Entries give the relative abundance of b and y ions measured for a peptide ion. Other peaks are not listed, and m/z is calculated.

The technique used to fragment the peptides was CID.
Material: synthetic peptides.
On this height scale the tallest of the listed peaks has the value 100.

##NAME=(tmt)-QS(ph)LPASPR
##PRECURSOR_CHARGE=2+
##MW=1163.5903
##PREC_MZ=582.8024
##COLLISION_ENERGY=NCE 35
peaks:
MZ 525.227 rel 100 annotation b2
MZ 527.294 rel 89 annotation y5
MZ 640.378 rel 75 annotation y6
MZ 272.172 rel 19 annotation y2
MZ 358.229 rel 17 annotation b1
MZ 359.204 rel 15 annotation y3
MZ 638.311 rel 11 annotation b3
MZ 806.401 rel 11 annotation b5
MZ 807.376 rel 8 annotation y7
MZ 175.119 rel 5 annotation y1
MZ 430.241 rel 5 annotation y4
MZ 893.433 rel 4 annotation b6
MZ 990.486 rel 3 annotation b7
MZ 735.364 rel 2 annotation b4

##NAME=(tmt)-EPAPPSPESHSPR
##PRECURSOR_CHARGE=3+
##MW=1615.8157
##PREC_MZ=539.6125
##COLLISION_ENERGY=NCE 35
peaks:
MZ 527.303 rel 100 annotation b3
MZ 405.199 rel 50 annotation y7 2+
MZ 809.390 rel 40 annotation y7
MZ 808.440 rel 21 annotation b6
MZ 993.475 rel 13 annotation y9
MZ 359.213 rel 12 annotation b1
MZ 583.295 rel 12 annotation y5
MZ 497.241 rel 10 annotation y9 2+
MZ 629.812 rel 9 annotation y12 2+
MZ 896.422 rel 8 annotation y8
MZ 496.263 rel 5 annotation y4
MZ 673.333 rel 5 annotation b11 2+
MZ 712.337 rel 5 annotation y6
MZ 248.635 rel 4 annotation y4 2+
MZ 292.151 rel 4 annotation y5 2+
MZ 272.172 rel 3 annotation y2
MZ 456.266 rel 3 annotation b2
MZ 624.355 rel 3 annotation b4
MZ 175.119 rel 2 annotation y1
MZ 448.715 rel 2 annotation y8 2+
MZ 545.767 rel 2 annotation y10 2+
MZ 721.408 rel 2 annotation b5
MZ 356.672 rel 1 annotation y6 2+
MZ 1034.536 rel 1 annotation b8

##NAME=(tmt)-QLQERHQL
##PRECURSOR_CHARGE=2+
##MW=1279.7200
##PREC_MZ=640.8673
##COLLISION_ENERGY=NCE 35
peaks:
MZ 575.320 rel 100 annotation b7 2+
MZ 553.320 rel 98 annotation y4
MZ 728.414 rel 63 annotation b4
MZ 923.506 rel 61 annotation y7
MZ 511.291 rel 59 annotation b6 2+
MZ 884.515 rel 49 annotation b5
MZ 358.229 rel 44 annotation b1
MZ 442.761 rel 41 annotation b5 2+
MZ 397.219 rel 34 annotation y3
MZ 599.371 rel 34 annotation b3
MZ 471.313 rel 27 annotation b2
MZ 810.422 rel 27 annotation y6
MZ 682.363 rel 17 annotation y5
MZ 1021.574 rel 15 annotation b6
MZ 260.160 rel 7 annotation y2
MZ 341.685 rel 7 annotation y5 2+
MZ 405.714 rel 2 annotation y6 2+

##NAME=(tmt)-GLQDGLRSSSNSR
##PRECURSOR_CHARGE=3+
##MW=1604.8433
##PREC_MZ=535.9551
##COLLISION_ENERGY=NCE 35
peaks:
MZ 482.252 rel 100 annotation y9 2+
MZ 643.361 rel 60 annotation b4
MZ 637.290 rel 9 annotation y6
MZ 716.373 rel 9 annotation b12 2+
MZ 672.857 rel 8 annotation b11 2+
MZ 700.383 rel 5 annotation b5
MZ 400.276 rel 3 annotation b2
MZ 485.288 rel 3 annotation b7 2+
MZ 528.334 rel 3 annotation b3
MZ 550.258 rel 3 annotation y5
MZ 463.226 rel 2 annotation y4
MZ 572.320 rel 2 annotation b9 2+
MZ 615.836 rel 2 annotation b10 2+
MZ 175.119 rel 1 annotation y1
MZ 528.804 rel 1 annotation b8 2+
MZ 813.467 rel 1 annotation b6

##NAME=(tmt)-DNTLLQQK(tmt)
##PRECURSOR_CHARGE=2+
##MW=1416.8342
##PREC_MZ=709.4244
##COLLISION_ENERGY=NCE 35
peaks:
MZ 1073.652 rel 100 annotation y7
MZ 345.197 rel 79 annotation b1
MZ 376.276 rel 21 annotation y1
MZ 632.393 rel 20 annotation y3
MZ 745.477 rel 20 annotation y4
MZ 786.456 rel 19 annotation b5
MZ 673.372 rel 18 annotation b4
MZ 504.334 rel 15 annotation y2
MZ 914.514 rel 12 annotation b6
MZ 1042.573 rel 10 annotation b7
MZ 459.240 rel 8 annotation b2
MZ 560.288 rel 8 annotation b3
MZ 858.561 rel 8 annotation y5
MZ 959.609 rel 8 annotation y6

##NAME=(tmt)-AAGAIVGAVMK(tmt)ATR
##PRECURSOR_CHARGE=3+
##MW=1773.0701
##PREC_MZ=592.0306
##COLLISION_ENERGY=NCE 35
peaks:
MZ 737.442 rel 100 annotation y13 2+
MZ 613.387 rel 92 annotation b5
MZ 714.444 rel 61 annotation b11 2+
MZ 800.486 rel 60 annotation b13 2+
MZ 500.303 rel 59 annotation b4
MZ 701.924 rel 52 annotation y12 2+
MZ 749.963 rel 50 annotation b12 2+
MZ 1062.629 rel 43 annotation y8
MZ 712.456 rel 29 annotation b6
MZ 301.207 rel 27 annotation b1
MZ 581.352 rel 27 annotation y9 2+
MZ 835.502 rel 27 annotation y5
MZ 840.514 rel 27 annotation b8
MZ 531.818 rel 24 annotation y8 2+
MZ 769.477 rel 21 annotation b7
MZ 1161.698 rel 20 annotation y9
MZ 429.266 rel 17 annotation b3
MZ 934.571 rel 17 annotation y6
MZ 418.255 rel 16 annotation y5 2+
MZ 503.307 rel 14 annotation y7 2+
MZ 704.462 rel 14 annotation y4
MZ 637.894 rel 13 annotation y10 2+
MZ 673.413 rel 13 annotation y11 2+
MZ 347.204 rel 11 annotation y3
MZ 939.582 rel 11 annotation b9
MZ 372.244 rel 10 annotation b2
MZ 1005.608 rel 10 annotation y7
MZ 467.789 rel 9 annotation y6 2+
MZ 175.119 rel 7 annotation y1
MZ 1274.782 rel 6 annotation y10
MZ 276.167 rel 4 annotation y2
MZ 352.734 rel 4 annotation y4 2+
MZ 1070.623 rel 1 annotation b10
MZ 1345.819 rel 1 annotation y11